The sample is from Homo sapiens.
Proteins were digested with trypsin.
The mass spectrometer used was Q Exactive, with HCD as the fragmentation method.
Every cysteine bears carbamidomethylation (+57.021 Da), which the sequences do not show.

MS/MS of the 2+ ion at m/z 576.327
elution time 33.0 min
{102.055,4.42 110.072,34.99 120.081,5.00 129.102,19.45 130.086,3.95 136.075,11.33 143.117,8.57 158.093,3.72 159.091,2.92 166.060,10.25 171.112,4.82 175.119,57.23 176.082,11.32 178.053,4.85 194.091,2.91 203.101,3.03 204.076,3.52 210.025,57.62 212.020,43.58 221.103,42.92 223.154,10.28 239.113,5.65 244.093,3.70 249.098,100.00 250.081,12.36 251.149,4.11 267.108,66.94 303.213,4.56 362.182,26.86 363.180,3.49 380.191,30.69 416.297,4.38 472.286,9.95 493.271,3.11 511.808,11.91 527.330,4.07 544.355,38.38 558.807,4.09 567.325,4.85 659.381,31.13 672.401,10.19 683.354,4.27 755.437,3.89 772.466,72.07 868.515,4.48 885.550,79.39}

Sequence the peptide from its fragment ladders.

Given a precursor m/z of 576.327 and a charge of 2+, the neutral mass equals 1150.639 Da.

With water plus a proton (19.018) as the starting point, the y ladder from the C-terminus reads:
y1 175.119: +156.101 = R
y2 303.213: +128.094 = K
y3 416.297: +113.084 = L/I
y4 544.355: +128.058 = Q
y5 659.381: +115.026 = D
y6 772.466: +113.085 = L/I
y7 885.550: +113.084 = L/I
From the last y ion to the intact peptide (MH+): 266.10 = perhaps E + H (order unknown)

b ladder (N-terminus first), start = proton (1.007):
b2 267.108: +266.101 = perhaps E + H (order unknown)
b3 380.191: +113.083 = L/I
b4 493.271: +113.080 = L/I

From these steps alone: [266.101]LLDQLKR. Any L could be I.

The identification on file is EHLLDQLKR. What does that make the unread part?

266.101: EH, 266.102 by calculation
The whole peptide comes to 1150.646 Da, against 1150.639 measured.

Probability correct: 90%
Peaks accounted for: y1 175.119, y2 303.213, y3 416.297, y4 544.355, y5 659.381, y6 772.466, y7 885.550, y8(2+) 511.808, b2 267.108, b3 380.191, b4 493.271, y1-17 158.093, y4-17 527.330, y6-17 755.437, b2-18 249.098, b3-18 362.182, a1 102.055, a2 239.113, p-18(2+) 567.325, int(HL-28) 223.154, int(DQ) 244.093, int(HL) 251.149, immonium H 110.072